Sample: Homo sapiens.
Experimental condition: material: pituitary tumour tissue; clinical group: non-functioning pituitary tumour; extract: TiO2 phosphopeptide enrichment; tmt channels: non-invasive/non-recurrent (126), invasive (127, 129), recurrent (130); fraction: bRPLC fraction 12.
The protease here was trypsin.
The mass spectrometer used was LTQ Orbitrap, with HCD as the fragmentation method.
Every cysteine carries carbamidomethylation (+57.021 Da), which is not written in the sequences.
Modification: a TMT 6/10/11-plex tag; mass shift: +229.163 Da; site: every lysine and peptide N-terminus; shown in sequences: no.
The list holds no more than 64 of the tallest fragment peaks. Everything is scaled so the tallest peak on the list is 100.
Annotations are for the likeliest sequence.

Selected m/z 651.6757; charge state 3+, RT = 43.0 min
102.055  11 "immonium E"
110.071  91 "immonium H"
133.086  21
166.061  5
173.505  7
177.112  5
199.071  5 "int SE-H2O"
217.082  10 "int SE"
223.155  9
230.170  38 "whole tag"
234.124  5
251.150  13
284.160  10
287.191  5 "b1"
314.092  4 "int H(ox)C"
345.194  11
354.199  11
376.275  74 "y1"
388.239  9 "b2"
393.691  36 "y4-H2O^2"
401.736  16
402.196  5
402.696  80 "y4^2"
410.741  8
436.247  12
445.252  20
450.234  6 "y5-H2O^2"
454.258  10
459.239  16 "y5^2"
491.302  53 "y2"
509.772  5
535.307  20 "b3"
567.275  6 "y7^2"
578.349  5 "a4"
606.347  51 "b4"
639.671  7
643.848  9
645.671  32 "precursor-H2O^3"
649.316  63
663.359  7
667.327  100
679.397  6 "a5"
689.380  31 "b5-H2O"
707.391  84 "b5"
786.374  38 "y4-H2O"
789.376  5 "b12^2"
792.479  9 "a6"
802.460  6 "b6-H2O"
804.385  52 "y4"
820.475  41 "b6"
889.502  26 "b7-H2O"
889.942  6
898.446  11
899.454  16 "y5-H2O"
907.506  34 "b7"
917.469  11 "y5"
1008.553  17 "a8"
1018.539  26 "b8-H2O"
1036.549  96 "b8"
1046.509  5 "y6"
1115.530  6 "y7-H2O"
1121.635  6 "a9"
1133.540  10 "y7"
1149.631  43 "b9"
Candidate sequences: {"GTFATLSELH(ox)CDK": "moderate"}
Neutral mass: 1952.005 Da